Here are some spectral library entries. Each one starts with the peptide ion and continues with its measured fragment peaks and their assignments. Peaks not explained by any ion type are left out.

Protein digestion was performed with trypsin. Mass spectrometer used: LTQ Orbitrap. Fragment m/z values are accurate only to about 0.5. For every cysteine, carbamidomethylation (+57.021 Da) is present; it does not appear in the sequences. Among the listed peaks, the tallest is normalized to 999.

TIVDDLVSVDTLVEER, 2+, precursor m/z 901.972
433.4	215	y3
532.4	538	y4
738.5	216	b7-H2O
795.2	242	y14^2
861.4	636	y7
893.3	999	precursor-H2O^2
924.5	164	b9-H2O
960.4	204	y8
1047.6	817	y9
1146.9	142	y10
1253.5	265	b12-H2O
1271.5	324	b12
1352.7	347	b13-H2O
1370.9	217	b13
1499.8	203	b14
1628.9	133	b15
ID confidence: very high, 99%

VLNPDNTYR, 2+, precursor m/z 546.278
175.1	40	y1
185.2	31	a2
213.1	143	b2
327.2	205	b3
424.2	50	b4
431.5	230	y7-H2O^2
440.2	506	y7^2
535.3	44	y4-H2O
537.5	999	precursor-H2O^2
650.4	34	y5-H2O
653.3	28	b6
765.4	892	y6
766.4	122	y6 M+1
861.5	61	y7-H2O
879.4	739	y7
880.5	122	y7 M+1
ID confidence: very high, 99%

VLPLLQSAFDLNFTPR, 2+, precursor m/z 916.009
272.3	51	y2
373.3	362	y3
374.4	28	y3 M+1
520.6	131	y4
536.4	26	b5
634.5	110	y5
747.6	45	y6
809.8	156	y14^2
822.6	77	b8
862.8	118	y7
907.0	485	precursor-H2O^2
969.7	54	b9
1009.5	54	y8
1167.4	84	y10
1197.7	125	b11
1198.8	49	b11 M+1
1277.6	25	y11-H2O
1295.8	42	y11
1311.7	113	b12
1312.8	40	b12 M+1
1440.8	31	b13-H2O
1441.9	56	b13-NH3
1458.8	999	b13
1459.8	238	b13 M+1
1559.8	369	b14
1560.9	169	b14 M+1
ID confidence: very high, 99%

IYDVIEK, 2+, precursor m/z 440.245
135.9	50	Y immonium
249.2	334	a2
277.1	201	b2
389.3	33	y3
431.5	288	precursor-H2O^2
488.3	31	y4
603.3	999	y5
766.3	246	y6
ID confidence: high, 95%